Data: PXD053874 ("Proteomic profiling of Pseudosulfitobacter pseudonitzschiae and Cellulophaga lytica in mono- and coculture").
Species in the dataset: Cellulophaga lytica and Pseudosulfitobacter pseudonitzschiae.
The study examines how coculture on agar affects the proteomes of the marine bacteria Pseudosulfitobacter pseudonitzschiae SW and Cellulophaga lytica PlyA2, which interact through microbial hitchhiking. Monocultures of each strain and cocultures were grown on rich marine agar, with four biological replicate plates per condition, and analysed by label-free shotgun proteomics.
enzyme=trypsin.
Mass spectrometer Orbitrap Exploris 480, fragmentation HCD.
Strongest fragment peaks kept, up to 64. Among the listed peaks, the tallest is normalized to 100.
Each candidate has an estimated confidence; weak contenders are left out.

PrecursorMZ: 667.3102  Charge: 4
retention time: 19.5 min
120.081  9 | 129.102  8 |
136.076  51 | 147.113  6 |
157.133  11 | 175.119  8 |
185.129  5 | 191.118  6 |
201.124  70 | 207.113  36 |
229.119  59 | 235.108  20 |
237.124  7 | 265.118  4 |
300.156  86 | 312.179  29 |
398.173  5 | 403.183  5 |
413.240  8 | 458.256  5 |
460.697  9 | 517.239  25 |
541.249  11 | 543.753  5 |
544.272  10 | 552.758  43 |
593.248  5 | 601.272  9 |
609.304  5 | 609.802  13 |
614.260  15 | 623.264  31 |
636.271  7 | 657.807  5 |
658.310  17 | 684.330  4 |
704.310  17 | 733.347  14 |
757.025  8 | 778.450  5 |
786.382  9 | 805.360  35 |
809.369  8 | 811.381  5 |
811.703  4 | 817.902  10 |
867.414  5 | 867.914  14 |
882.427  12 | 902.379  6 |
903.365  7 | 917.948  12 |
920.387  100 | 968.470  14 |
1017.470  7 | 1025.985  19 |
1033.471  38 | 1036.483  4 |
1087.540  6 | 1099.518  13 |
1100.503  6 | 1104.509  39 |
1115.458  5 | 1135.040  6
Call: AYYAFDTAESLDEHRKNHEANGK - 90%
Modified residues: none | Molecular formula: C115H168N34O40 | Monoisotopic mass: 2665.2157 Da | Precursor mass error: -1.5 ppm | Backbone bonds with an ion: 9 of 22 | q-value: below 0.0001 | Protein: Glutamate--tRNA ligase (gltX, F0RHB1) | Position in protein: 105-127 | Neutral mass: 2665.212 Da
Peak annotations: imm. Y 136.076 | a2 207.113 | b2 235.108 | y18²⁺ 1025.985 | y17²⁺ 968.470 | y19³⁺ 733.347 | y19²⁺ 1099.518 | y15²⁺ 882.427 | y16²⁺ 917.948 | y14²⁺ 817.902 | imm. F 120.081 | y1-H2O 129.102 | y20³⁺ 757.025 | y18-NH3²⁺ 1017.470 | y1 147.113 | y20²⁺ 1135.040 | b3 398.173 | y21³⁺ 811.381 | y18³⁺ 684.330
Probably mixed in: DIAIDTYNDHR (2+, m/z 666.81): y1 175.119 | b2 229.119 | b3 300.156 | y2 312.179 | b4 413.240 | y4 541.249 | y5 704.310 | y6 805.360 | y7 920.387 | y8 1033.471 | y9 1104.509